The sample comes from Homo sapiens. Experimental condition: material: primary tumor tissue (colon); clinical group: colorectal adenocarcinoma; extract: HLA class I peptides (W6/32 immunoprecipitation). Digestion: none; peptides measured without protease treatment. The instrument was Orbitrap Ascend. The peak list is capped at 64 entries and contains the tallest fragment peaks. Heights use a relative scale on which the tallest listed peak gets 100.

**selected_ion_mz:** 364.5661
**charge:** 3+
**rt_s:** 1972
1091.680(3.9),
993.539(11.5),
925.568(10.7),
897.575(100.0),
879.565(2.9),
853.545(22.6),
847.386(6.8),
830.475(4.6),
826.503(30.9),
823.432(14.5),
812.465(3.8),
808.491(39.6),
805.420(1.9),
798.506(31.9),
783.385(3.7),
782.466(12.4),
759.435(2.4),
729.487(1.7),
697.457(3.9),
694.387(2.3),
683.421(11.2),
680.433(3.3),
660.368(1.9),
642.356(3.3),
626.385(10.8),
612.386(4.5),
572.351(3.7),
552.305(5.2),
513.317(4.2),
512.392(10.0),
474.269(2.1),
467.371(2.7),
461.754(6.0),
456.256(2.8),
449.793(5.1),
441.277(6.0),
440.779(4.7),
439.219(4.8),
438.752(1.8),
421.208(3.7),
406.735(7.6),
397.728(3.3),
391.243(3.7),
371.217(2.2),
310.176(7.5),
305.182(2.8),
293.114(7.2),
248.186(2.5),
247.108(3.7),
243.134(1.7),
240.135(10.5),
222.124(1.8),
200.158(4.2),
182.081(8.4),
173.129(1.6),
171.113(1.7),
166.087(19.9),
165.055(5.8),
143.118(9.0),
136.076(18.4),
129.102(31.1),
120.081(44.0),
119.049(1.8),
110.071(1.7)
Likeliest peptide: AKKVLLEKY - fairly high
Precursor error: +1.3 ppm
Intensity explained: 9%
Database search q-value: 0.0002
Source protein: Signal peptidase complex subunit 2 (SPCS2, Q15005)
Marked peaks: imm(Y) = 136.076, y1 = 182.081, y2 = 310.176, y3-H2O = 421.208, y3 = 439.219, y4 = 552.305, precursor = 1091.680